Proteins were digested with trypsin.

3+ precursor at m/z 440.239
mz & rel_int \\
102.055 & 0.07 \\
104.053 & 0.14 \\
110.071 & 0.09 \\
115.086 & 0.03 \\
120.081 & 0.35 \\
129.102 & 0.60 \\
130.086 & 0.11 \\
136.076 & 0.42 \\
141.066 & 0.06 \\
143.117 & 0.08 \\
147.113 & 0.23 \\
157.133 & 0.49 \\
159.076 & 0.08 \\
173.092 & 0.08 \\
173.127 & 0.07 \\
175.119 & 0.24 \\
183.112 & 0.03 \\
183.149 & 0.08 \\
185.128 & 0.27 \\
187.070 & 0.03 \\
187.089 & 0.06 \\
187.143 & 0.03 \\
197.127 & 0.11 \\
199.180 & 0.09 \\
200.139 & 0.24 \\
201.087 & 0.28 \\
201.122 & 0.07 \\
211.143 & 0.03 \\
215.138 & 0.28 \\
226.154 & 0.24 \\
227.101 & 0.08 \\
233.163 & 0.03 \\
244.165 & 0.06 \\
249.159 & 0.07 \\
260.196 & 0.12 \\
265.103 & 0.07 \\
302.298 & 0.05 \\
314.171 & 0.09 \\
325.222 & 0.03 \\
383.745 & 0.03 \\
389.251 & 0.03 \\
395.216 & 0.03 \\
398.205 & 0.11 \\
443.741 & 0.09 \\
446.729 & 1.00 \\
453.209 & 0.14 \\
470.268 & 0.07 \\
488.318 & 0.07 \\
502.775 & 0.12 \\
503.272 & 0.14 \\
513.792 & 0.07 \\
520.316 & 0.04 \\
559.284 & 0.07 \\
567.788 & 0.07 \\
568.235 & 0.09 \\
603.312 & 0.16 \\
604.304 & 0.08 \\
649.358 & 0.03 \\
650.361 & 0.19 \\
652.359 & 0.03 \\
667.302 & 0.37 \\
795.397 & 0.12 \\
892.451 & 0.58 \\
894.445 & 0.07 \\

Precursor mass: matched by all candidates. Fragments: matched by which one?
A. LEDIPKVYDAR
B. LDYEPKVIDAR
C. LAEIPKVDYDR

Candidate C: LAEIPKVDYDR. How many b and y ions match? 2 for A, 2 for B and 13 for C.

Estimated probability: 0.99
Identified fragments:
- imm E, 102.06
- imm Y, 136.08
- a2, 157.13
- int(AE-CO), 173.09
- y1, 175.12
- int(IP-CO), 183.15
- b2, 185.13
- int(AE), 201.09
- int(IP), 211.14
- int(PK), 226.15
- b3, 314.17
- int(PKV), 325.22
- y6^2+, 398.21
- y7^2+, 446.73
- y3, 453.21
- y8^2+, 503.27
- y9-NH3^2+, 559.28
- y9^2+, 567.79
- y4, 568.24
- y10^2+, 603.31
- y5, 667.30
- y6, 795.40
- y7, 892.45